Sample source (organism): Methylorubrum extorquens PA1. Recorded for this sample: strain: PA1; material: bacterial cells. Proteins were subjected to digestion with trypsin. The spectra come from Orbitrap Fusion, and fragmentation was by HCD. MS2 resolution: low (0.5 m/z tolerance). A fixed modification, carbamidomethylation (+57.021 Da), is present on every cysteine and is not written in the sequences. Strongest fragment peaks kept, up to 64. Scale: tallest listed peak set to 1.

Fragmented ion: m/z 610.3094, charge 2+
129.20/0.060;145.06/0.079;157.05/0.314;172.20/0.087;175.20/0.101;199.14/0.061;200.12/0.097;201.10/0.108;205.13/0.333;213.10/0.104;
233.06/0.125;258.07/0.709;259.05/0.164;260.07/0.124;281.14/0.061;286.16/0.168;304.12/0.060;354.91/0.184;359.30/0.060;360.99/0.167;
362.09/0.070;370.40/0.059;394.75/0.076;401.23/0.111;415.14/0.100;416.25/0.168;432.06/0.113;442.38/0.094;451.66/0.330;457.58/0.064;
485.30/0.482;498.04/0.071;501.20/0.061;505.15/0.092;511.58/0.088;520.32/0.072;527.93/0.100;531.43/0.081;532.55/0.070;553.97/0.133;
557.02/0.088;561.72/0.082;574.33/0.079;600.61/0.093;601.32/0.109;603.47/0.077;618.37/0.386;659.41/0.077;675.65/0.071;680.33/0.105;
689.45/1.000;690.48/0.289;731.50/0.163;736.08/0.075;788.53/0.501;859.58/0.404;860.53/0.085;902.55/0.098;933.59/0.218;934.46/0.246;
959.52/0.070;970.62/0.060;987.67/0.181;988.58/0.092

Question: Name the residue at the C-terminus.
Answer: R, that is, arginine.

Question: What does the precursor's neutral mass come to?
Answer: (m/z − 1.00728) × 2 = 1218.604 Da.

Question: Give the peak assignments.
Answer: y6+ = 689.45; y7+ = 788.53; y8+ = 859.58; y5+ = 618.37; a2+ = 205.13; y1-H2O+ = 157.05; y6+ iso1 = 690.48; y9+ = 987.67; y2-NH3+ = 286.16; y3+ = 416.25; b3+ = 360.99; b2+ = 233.06; b4+ = 432.06; y1+ = 175.20; b4-NH3+ = 415.14; y9+ iso1 = 988.58; y8+ iso1 = 860.53; y4+ or b5+ = 531.43; a6+ = 574.33; y7++ = 394.75; y9-NH3+ = 970.62

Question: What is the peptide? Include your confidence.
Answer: TMQAVASDLQR (confidence 0.99)

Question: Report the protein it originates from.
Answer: Sel1 domain protein repeat-containing protein (TK0001_2485, A0A2N9ANZ4), residues 284 to 294 (not unique: other genes encoding it, 1).

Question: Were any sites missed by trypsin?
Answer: Missed cleavages: none.